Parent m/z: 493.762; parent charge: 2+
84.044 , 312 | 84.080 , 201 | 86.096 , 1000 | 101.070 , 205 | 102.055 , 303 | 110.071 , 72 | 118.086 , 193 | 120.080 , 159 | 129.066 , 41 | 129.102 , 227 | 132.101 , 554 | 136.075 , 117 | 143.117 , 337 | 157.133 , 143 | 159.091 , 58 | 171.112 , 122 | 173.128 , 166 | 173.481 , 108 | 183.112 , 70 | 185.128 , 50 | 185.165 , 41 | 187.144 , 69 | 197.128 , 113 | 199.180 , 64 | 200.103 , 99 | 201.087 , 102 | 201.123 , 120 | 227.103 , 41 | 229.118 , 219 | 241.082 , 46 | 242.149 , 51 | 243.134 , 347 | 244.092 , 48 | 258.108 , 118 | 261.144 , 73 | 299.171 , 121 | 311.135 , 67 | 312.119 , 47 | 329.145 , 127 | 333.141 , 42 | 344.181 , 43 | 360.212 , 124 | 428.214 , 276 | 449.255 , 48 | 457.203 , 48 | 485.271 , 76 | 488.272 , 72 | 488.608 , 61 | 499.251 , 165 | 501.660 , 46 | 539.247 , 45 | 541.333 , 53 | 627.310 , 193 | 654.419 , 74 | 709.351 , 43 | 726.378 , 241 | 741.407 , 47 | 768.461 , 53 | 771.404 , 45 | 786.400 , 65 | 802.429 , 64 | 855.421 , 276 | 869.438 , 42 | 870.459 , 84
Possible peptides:
#1 GIQEAQVEL (98%)
Modified residues: none
Formula: C42H71N11O16
Theoretical neutral mass: 985.5080 Da
Intensity explained: 66%
Cleavages seen: 7 of 8
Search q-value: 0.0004
Protein: Pyridoxal-dependent decarboxylase domain-containing protein 1 (PDXDC1, Q6P996)
Species: Homo sapiens
Neutral mass: 985.509 Da
Residues the ladder does not order: G1-I2
Identified fragments:
84.044	imm(E-H2O)
86.096	imm(L/I)
101.070	imm(Q)
102.055	imm(E)
132.101	y1
143.117	a2
171.112	b2
200.103	internal AQ
201.087	internal EA
201.123	internal VE-CO
229.118	internal VE
242.149	internal IQ
243.134	y2-H2O
258.108	internal QE
261.144	y2
299.171	b3
311.135	internal QEA-H2O
329.145	internal QEA
360.212	y3
428.214	b4
457.203	internal QEAQ
488.272	y4
499.251	b5
627.310	b6
709.351	b7-NH3
726.378	b7
855.421	b8

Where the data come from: The sample derives from Homo sapiens. The sample: run type: fraction series; strain: SK-N-MC expressing HLA-A*02:01; material: cells; health: Ewing sarcoma; treatment: interferon gamma; dose: 100 IU/mL; time: 24 h; extract: HLA class I peptides (bb7.2 immunoprecipitation); fraction: 8. The workflow contained no protease digestion step. Fragmentation: HCD; instrument: Orbitrap Fusion.